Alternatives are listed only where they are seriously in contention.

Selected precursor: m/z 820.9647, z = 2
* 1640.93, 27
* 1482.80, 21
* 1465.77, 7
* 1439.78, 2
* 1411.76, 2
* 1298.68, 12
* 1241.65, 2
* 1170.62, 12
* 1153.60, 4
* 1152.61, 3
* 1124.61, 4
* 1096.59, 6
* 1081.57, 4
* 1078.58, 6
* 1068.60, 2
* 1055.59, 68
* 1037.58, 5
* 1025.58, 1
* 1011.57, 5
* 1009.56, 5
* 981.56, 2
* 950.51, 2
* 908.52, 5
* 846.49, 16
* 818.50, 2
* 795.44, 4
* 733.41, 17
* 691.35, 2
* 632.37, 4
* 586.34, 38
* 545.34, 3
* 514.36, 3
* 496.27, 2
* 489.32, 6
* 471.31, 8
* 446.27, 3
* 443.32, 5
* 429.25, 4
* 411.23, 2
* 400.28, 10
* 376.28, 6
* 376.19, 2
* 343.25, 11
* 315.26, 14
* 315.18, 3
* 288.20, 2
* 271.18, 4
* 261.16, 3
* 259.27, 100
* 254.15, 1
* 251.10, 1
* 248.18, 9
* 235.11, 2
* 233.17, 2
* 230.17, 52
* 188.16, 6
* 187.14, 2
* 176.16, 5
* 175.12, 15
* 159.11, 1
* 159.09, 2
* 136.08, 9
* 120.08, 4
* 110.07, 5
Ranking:
#1 (tmt)-IGADFLYSVGTLR	confident
Mods: a TMT 6/10/11-plex tag on the N-terminus
Molecular formula: C73[13C]4H122N17[15N]O21
Calculated mass: 1639.9136 Da
Mass error: +0.7 ppm
Cleavages seen: 11 of 12
Protein match: Elongation factor G (fusA, P80868)
Protein positions: 140-152
Species: Bacillus subtilis
Order not fixed by the main ion series: G10-T11
Fragment assignments:
- y1, 175.12
- y2, 288.20
- y4, 446.27
- y5, 545.34
- y6, 632.37
- y7, 795.44
- y8, 908.52
- y9, 1055.59
- y10, 1170.62
- y11, 1241.65
- y12, 1298.68
- b1, 343.25
- b2, 400.28
- b3, 471.31
- b4, 586.34
- b5, 733.41
- b6, 846.49
- b7, 1009.56
- b8, 1096.59
- y2-NH3, 271.18
- y4-NH3, 429.25
- y9-H2O, 1037.58
- y10-H2O, 1152.61
- y10-NH3, 1153.60
- b8-H2O, 1078.58
- a1, 315.26
- a3, 443.32
- a6, 818.50
- a7, 981.56
- a8, 1068.60
- precursor, 1640.93
- internal FL-CO, 233.17
- internal YS, 251.10
- internal FL, 261.16
- internal DFL, 376.19
- Imm-F, 120.08
- Imm-Y, 136.08
- intact tag, 230.17

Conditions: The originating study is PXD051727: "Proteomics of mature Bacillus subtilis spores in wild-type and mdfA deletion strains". organism=Bacillus subtilis PY79. Recorded for this sample: strain: PY79; material: mature spores; extract: high pH reversed-phase peptide fraction; fraction: 6. The proteins underwent trypsin digestion. The data come from Orbitrap Fusion.